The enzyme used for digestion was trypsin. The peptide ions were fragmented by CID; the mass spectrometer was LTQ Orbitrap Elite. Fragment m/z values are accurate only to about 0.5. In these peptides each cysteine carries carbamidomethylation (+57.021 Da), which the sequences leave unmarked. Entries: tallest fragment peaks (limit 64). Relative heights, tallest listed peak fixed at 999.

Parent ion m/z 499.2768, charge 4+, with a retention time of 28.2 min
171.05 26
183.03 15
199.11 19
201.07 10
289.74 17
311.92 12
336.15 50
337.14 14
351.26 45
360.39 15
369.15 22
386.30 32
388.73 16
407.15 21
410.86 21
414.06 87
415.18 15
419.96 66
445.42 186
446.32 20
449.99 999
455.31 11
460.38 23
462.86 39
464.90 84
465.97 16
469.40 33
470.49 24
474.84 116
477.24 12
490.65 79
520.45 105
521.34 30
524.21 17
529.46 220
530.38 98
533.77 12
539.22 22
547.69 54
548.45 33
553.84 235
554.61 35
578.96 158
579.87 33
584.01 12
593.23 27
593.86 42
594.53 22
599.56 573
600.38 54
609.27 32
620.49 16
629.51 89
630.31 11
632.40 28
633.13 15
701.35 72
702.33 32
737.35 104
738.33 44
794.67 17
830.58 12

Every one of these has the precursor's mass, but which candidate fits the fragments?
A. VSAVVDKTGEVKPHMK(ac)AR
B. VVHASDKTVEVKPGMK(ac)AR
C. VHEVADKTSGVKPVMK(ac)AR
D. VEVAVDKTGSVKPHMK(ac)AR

Candidate B. b and y ions matched: 8 for A, 27 for B, 6 for C and 8 for D.

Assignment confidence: 0.98
What each peak is: 171.05 -> a2, 336.15 -> b3, 407.15 -> b4, 414.06 -> y11-H2O^3, 464.90 -> y8^2, 469.40 -> b9^2, 520.45 -> y9-H2O^2, 529.46 -> y9^2, 553.84 -> y15^3, 578.96 -> y10^2, 599.56 -> y16^3, 609.27 -> b6, 629.51 -> y11^2, 701.35 -> y6, 702.33 -> y6+i, 737.35 -> b7, 738.33 -> b7+i